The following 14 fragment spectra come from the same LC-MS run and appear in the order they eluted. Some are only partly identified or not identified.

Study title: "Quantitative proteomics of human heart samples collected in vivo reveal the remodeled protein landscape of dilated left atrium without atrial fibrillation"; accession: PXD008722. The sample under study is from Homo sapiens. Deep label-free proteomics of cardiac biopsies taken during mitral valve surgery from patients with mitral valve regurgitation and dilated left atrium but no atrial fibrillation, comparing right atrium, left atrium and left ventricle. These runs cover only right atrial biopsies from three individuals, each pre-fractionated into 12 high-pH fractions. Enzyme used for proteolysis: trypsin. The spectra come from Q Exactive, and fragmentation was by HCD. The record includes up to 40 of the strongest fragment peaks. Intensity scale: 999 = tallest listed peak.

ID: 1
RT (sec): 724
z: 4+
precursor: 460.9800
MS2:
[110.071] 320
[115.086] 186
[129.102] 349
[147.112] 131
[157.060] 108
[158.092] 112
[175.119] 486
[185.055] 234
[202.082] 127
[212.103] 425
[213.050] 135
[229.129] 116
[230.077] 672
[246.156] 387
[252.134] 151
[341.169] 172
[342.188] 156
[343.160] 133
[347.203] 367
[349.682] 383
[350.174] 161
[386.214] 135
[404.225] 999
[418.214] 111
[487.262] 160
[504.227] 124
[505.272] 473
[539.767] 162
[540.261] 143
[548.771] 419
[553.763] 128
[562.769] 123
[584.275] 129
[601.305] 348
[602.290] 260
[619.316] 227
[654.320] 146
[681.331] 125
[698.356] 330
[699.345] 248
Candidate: DNLQHKDSSVPNTGTAR picked at isotope +1
Match confidence: firm, 99%
PTMs: none; Calculated monoisotopic mass: 1838.8871 Da; Species: Homo sapiens; Residues whose order the peaks leave open: D1-N2, Q4-V10
Identified fragments:
175.119	y1
246.156	y2
347.203	y3
404.225	y4
505.272	y5
619.316	y6
230.077	b2
343.160	b3
562.769	b10++
158.092	y1-NH3
229.129	y2-NH3
386.214	y4-H2O
487.262	y5-H2O
601.305	y6-H2O
602.290	y6-NH3
698.356	y7-H2O
699.345	y7-NH3
349.682	y7-H2O++
350.174	y7-NH3++
213.050	b2-NH3
504.227	b9-H2O++
553.763	b10-H2O++
202.082	a2
212.103	int PN
110.071	immonium H

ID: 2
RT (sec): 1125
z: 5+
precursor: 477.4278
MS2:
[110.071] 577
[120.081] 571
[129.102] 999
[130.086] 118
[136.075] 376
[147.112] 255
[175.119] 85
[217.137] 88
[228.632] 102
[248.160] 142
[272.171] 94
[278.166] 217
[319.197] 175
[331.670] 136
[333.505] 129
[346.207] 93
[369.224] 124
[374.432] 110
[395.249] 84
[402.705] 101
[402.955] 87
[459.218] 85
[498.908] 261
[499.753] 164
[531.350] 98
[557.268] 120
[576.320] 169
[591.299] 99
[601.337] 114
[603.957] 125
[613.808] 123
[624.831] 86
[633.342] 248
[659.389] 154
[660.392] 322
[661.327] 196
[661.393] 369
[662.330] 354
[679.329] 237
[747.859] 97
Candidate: NDKNTSDIHMIDGDRDVHATK picked at isotope +1
Match confidence: firm, 98%
PTMs: none; Calculated monoisotopic mass: 2381.1030 Da; Species: Homo sapiens; Residues whose order the peaks leave open: N1-T5, S6-I8, G13-D16
Identified fragments:
147.112	y1
248.160	y2
319.197	y3
228.632	y4++
278.166	y5++
499.753	y9++
333.505	y9+++
557.268	y10++
613.808	y11++
679.329	y12++
747.859	y13++
498.908	y13+++
603.957	y16+++
129.102	y1-H2O
130.086	y1-NH3
459.218	int DKNT
110.071	immonium H

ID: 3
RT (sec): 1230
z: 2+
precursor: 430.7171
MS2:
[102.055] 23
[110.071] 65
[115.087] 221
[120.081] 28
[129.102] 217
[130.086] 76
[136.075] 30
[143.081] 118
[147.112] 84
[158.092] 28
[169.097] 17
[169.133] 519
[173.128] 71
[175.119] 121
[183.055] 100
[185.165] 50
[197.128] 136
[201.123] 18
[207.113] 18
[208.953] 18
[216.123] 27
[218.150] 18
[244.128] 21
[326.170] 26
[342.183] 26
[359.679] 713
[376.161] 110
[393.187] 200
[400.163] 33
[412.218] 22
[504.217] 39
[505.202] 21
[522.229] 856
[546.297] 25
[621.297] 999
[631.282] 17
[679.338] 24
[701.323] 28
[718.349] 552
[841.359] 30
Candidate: AAPVEW(diox)R
Match confidence: good, 90%
PTMs: dioxidation on W6; Calculated monoisotopic mass: 859.4188 Da; Species: Homo sapiens; Residues whose order the peaks leave open: none
Identified fragments:
175.119	y1
393.187	y2
522.229	y3
621.297	y4
718.349	y5
359.679	y5++
143.081	b2
158.092	y1-NH3
376.161	y2-NH3
504.217	y3-H2O
505.202	y3-NH3
701.323	y5-NH3
115.087	a2
169.097	int AP
169.133	int PV-CO
197.128	int PV
326.170	int PVE
102.055	immonium E

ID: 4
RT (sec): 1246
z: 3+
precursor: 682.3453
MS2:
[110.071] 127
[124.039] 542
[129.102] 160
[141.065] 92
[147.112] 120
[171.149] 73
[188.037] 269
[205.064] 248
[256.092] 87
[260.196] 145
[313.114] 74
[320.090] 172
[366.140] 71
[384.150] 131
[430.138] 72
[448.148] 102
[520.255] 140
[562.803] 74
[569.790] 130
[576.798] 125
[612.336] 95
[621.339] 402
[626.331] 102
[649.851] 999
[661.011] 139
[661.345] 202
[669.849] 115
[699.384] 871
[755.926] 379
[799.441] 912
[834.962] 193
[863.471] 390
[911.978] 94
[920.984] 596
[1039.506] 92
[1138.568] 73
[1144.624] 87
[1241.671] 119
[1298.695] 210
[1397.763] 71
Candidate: GM(ox)DGASIVGPP(ox)GPRGPP(ox)GHIK
Match confidence: tentative, 55%
Identified fragments:
147.112	y1
260.196	y2
1144.624	y11
1241.671	y12
621.339	y12++
1298.695	y13
649.851	y13++
1397.763	y14
699.384	y14++
755.926	y15++
799.441	y16++
834.962	y17++
863.471	y18++
920.984	y19++
205.064	b2
320.090	b3
448.148	b5
129.102	y1-H2O
911.978	y19-H2O++
141.065	b2-CH4SO
256.092	b3-CH4SO
313.114	b4-CH4SO
384.150	b5-CH4SO
430.138	b5-H2O
661.011	parent-CH4SO+++
110.071	immonium H
661.345	parent-CH4SO+++ iso1

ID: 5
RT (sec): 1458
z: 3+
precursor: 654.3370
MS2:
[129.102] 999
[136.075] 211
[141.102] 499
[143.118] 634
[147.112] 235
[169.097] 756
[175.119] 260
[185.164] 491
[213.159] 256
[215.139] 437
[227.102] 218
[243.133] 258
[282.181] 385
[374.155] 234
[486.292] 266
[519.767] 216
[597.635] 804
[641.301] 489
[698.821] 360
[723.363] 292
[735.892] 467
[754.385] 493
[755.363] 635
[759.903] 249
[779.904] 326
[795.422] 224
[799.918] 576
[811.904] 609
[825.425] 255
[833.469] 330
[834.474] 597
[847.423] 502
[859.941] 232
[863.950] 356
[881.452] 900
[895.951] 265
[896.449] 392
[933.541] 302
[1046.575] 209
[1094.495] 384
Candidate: GIPALIENDHHM(ox)NSIRK
Match confidence: tentative, 40%
Identified fragments:
147.112	y1
519.767	y8++
698.821	y11++
755.363	y12++
811.904	y13++
847.423	y14++
895.951	y15++
597.635	y15+++
129.102	y1-H2O
723.363	y12-CH4SO++
779.904	y13-CH4SO++
863.950	y15-CH4SO++
143.118	a2
282.181	int IPA
896.449	y15++ iso1

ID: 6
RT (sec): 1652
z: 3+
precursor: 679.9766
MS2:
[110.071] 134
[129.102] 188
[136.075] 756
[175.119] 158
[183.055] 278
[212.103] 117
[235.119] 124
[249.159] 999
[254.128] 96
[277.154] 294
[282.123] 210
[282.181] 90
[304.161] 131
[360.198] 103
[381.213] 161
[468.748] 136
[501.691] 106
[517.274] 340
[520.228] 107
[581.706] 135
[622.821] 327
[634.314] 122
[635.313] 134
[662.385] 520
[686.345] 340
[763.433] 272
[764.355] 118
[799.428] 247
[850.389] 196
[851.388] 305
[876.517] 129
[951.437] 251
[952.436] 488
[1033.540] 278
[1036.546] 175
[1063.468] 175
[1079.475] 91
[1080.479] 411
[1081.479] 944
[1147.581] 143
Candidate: KHNN(deam)C(cam)M(ox)AEC(cam)LTPAIYAK
Match confidence: tentative, 40%
Also possible: KHN(deam)NC(cam)M(ox)AEC(cam)LTPAIYAK [tentative, 40%]
The peaks do not settle the modification site.
Species: Homo sapiens
Identified fragments, taking the likeliest candidate:
381.213	y3
662.385	y6
763.433	y7
876.517	y8
1036.546	y9
501.691	b8++
581.706	b9++
129.102	y1-H2O
1147.581	y10-H2O
282.181	int PAI
110.071	immonium H
136.075	immonium Y

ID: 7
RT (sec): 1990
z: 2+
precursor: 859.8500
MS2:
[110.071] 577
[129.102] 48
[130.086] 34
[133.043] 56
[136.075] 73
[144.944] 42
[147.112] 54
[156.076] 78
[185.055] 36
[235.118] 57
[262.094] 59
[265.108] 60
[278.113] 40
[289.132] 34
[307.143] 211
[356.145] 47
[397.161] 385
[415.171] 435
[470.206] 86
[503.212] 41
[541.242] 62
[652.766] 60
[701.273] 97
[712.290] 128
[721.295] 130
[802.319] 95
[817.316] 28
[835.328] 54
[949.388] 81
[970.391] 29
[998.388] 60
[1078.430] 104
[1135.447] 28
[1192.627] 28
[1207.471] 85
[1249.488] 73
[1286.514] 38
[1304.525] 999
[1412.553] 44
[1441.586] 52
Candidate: SW(kyn)HPEEFTC(cam)AYC(cam)K
Match confidence: good, 90%
PTMs: oxidation to kynurenine on W2, carbamidomethylation on C9 and carbamidomethylation on C12; Calculated monoisotopic mass: 1717.6865 Da; Species: Homo sapiens; Residues whose order the peaks leave open: S1-W2
Identified fragments:
147.112	y1
307.143	y2
470.206	y3
541.242	y4
701.273	y5
802.319	y6
949.388	y7
1078.430	y8
1207.471	y9
1304.525	y10
652.766	y10++
1441.586	y11
721.295	y11++
278.113	b2
415.171	b3
1249.488	b10
1412.553	b11
129.102	y1-H2O
130.086	y1-NH3
289.132	y2-H2O
1286.514	y10-H2O
712.290	y11-H2O++
397.161	b3-H2O
235.118	int HP
356.145	int PEE
503.212	int PEEF
110.071	immonium H
133.043	immonium C(cam)
136.075	immonium Y

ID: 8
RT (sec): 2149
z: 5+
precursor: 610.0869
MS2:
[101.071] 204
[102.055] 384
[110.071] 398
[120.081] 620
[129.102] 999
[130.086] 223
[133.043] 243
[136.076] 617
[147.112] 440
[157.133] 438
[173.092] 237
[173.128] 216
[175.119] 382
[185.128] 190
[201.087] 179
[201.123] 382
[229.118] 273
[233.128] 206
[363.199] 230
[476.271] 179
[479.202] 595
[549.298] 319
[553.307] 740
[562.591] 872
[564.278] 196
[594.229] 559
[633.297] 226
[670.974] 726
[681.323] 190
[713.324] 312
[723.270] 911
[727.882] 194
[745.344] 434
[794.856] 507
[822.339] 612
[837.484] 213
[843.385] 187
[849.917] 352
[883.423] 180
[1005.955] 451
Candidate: NMNVHSLPHGHHQPFYNVLVEDGSC(cam)R picked at isotope +2
Match confidence: good, 90%
PTMs: carbamidomethylation on C25; Calculated monoisotopic mass: 3043.3930 Da; Species: Homo sapiens; Residues whose order the peaks leave open: N1-H12, P14-N17, V18-L19, G23-C25
Identified fragments:
175.119	y1
479.202	y4
594.229	y5
723.270	y6
822.339	y7
681.323	b12++
745.344	b13++
1005.955	b17++
670.974	b17+++
173.128	int SL-CO
201.123	int SL
229.118	int VE
101.071	immonium Q
102.055	immonium E
110.071	immonium H
120.081	immonium F
133.043	immonium C(cam)
136.076	immonium Y

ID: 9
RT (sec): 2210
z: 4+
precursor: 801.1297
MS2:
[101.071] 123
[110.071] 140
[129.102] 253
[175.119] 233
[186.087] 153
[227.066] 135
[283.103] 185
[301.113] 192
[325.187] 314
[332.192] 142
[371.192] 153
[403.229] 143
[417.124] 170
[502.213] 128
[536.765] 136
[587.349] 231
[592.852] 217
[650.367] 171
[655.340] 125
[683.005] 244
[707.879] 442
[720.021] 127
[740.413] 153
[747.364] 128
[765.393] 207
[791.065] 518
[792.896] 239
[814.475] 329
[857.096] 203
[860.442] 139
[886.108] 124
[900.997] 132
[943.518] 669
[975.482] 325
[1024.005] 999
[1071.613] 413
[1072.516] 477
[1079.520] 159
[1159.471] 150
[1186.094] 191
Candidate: EDGQDSPTPVQPPEKEASVHPDISEELNR picked at isotope +1
Match confidence: good, 90%
PTMs: none; Calculated monoisotopic mass: 3199.4905 Da; Species: Homo sapiens; Residues whose order the peaks leave open: E1-D5, P7-T8, P9-Q11, P12-H20, P21-D22, S24-N28
Identified fragments:
175.119	y1
747.364	y6
860.442	y7
1072.516	y9
536.765	y9++
1024.005	y18++
683.005	y18+++
1186.094	y21++
791.065	y21+++
857.096	y23+++
886.108	y24+++
1079.520	y19-NH3++
227.066	b2-H2O
186.087	int GQ
301.113	int DGQ
325.187	int PVQ
101.071	immonium Q
110.071	immonium H

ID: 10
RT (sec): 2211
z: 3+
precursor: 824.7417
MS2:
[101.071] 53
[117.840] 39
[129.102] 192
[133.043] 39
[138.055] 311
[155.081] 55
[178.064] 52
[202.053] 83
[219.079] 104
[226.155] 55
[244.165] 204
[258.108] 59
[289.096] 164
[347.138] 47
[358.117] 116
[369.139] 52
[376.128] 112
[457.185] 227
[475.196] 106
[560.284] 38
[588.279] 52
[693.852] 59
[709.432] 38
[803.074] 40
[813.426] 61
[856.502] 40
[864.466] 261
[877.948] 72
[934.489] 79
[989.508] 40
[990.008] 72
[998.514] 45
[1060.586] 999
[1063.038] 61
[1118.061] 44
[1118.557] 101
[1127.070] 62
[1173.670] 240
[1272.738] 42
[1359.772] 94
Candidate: AM(ox)QEQLEN(deam)YDFTKFHSLKPK picked at isotope +1
Match confidence: good, 85%
Also possible: AM(ox)QEQLENYDFTKFHSLKPK picked at isotope +2 [speculative, 5%]
The 1 Da shift has two readings: isotope or deamidation.
PTMs: oxidation on M2 and deamidation on N8; Calculated monoisotopic mass: 2470.1839 Da; Species: Homo sapiens; Residues whose order the peaks leave open: A1-M2, N8-K13, H15-K18, P19-K20
Identified fragments, taking the likeliest candidate:
244.165	y2
709.432	y6
856.502	y7
813.426	y13++
877.948	y14++
934.489	y15++
998.514	y16++
1063.038	y17++
1127.070	y18++
219.079	b2
347.138	b3
129.102	y1-H2O
226.155	y2-H2O
989.508	y16-H2O++
990.008	y16-NH3++
1118.061	y18-H2O++
1118.557	y18-NH3++
155.081	b2-CH4SO
803.074	parent-CH4SO+++
101.071	immonium Q

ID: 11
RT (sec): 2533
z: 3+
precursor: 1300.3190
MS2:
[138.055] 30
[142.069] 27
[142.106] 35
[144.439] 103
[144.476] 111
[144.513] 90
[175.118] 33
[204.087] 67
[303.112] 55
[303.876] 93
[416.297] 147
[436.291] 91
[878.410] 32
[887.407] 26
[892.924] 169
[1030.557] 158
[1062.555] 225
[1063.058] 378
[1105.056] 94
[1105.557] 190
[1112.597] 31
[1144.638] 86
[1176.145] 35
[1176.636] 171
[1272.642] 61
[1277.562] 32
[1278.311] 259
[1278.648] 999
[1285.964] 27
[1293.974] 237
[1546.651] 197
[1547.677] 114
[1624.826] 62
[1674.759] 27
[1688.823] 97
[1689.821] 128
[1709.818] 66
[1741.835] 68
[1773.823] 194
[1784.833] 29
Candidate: AC(cam)ALSIEESC(cam)RPGDKVPPIKPNAGEESVM(ox)NLDKLR picked at isotope +2
Match confidence: tentative, 50%
Identified fragments:
175.118	y1
416.297	y3
1688.823	y15
1062.555	y19++
1176.145	y21++
303.112	b3
1277.562	b11
1546.651	b14
1674.759	b15
1773.823	b16
887.407	b16++
1105.056	b20++
1624.826	y15-CH4SO
1030.557	y19-CH4SO++
878.410	b16-H2O++
1278.311	parent-CH4SO+++
1293.974	parent-NH3+++
436.291	int PPIK
1063.058	y19++ iso1
1105.557	b20++ iso1
1278.648	parent-CH4SO+++ iso1
1689.821	y15 iso1

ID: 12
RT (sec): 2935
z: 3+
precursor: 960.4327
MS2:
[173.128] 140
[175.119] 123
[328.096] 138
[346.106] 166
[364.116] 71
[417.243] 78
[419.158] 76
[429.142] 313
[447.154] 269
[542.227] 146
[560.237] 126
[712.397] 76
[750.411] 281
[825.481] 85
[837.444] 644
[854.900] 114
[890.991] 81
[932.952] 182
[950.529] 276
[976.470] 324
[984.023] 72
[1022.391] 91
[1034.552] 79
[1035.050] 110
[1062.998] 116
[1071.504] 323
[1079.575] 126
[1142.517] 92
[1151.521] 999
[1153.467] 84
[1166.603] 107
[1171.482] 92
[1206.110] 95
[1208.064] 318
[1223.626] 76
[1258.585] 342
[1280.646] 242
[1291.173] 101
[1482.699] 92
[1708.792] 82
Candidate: ESM(ox)TLC(cam)W(kyn)SRPESDGGSEISGYIIER
Match confidence: good, 90%
PTMs: oxidation on M3, carbamidomethylation on C6 and oxidation to kynurenine on W7; Calculated monoisotopic mass: 2878.2749 Da; Species: Homo sapiens; Residues whose order the peaks leave open: E1-M3, P10-E11, S12-D13, G20-I22, I23-E24
Identified fragments:
175.119	y1
417.243	y3
750.411	y6
837.444	y7
950.529	y8
1079.575	y9
1166.603	y10
1223.626	y11
1280.646	y12
1482.699	y14
1708.792	y16
854.900	y16++
932.952	y17++
976.470	y18++
1071.504	y19++
1151.521	y20++
1208.064	y21++
1258.585	y22++
364.116	b3
1171.482	b9
1062.998	y19-NH3++
1142.517	y20-H2O++
346.106	b3-H2O
447.154	b4-H2O
560.237	b5-H2O
1153.467	b9-H2O

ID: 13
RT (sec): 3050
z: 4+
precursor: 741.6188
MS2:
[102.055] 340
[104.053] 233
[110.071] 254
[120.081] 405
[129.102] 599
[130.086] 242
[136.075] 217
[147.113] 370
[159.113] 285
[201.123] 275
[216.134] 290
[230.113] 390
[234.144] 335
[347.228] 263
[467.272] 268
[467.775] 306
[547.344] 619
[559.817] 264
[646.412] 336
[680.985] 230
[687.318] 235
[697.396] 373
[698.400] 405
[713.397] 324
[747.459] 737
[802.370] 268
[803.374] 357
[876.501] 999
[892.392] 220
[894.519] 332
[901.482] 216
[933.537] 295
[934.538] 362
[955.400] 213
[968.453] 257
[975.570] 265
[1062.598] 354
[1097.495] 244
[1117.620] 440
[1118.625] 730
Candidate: EQSKMEDTLEHTDKEVSVETVSILSK picked at isotope +1
Match confidence: good, 90%
PTMs: none; Calculated monoisotopic mass: 2961.4489 Da; Species: Homo sapiens; Residues whose order the peaks leave open: E1-V16, S22-I23
Identified fragments:
147.113	y1
234.144	y2
347.228	y3
547.344	y5
646.412	y6
747.459	y7
876.501	y8
975.570	y9
1062.598	y10
129.102	y1-H2O
130.086	y1-NH3
216.134	y2-H2O
892.392	b15-H2O++
102.055	a1
230.113	a2
201.123	int TV
104.053	immonium M
110.071	immonium H

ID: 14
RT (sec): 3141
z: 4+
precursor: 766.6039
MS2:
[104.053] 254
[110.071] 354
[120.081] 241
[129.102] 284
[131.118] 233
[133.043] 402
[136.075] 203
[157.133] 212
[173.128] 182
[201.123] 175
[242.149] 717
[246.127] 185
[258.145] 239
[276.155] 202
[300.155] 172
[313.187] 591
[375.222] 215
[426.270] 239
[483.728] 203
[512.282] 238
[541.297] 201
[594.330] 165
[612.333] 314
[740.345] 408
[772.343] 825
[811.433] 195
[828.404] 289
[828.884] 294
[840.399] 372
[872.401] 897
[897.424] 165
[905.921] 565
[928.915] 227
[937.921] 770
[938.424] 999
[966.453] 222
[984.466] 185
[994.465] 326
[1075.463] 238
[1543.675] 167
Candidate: IQAIDATDSC(cam)IMSIGFDHM(ox)EGLEHVEK picked at isotope +1
Match confidence: good, 95%
PTMs: carbamidomethylation on C10 and oxidation on M19; Calculated monoisotopic mass: 3061.3831 Da; Species: Homo sapiens; Residues whose order the peaks leave open: I1-Q2, T7-D8, S9-C10, G15-E20, G21-E23, E26-K27
Identified fragments:
276.155	y2
375.222	y3
512.282	y4
811.433	y7
1543.675	y13
772.343	y13++
828.884	y14++
872.401	y15++
937.921	y16++
994.465	y17++
242.149	b2
313.187	b3
426.270	b4
541.297	b5
612.333	b6
828.404	b8
1075.463	b10
129.102	y1-H2O
258.145	y2-H2O
740.345	y13-CH4SO++
840.399	y15-CH4SO++
905.921	y16-CH4SO++
928.915	y16-H2O++
897.424	b9-H2O
173.128	int SI-CO
201.123	int SI
300.155	int AID
104.053	immonium M
110.071	immonium H
120.081	immonium F
133.043	immonium C(cam)
938.424	y16++ iso1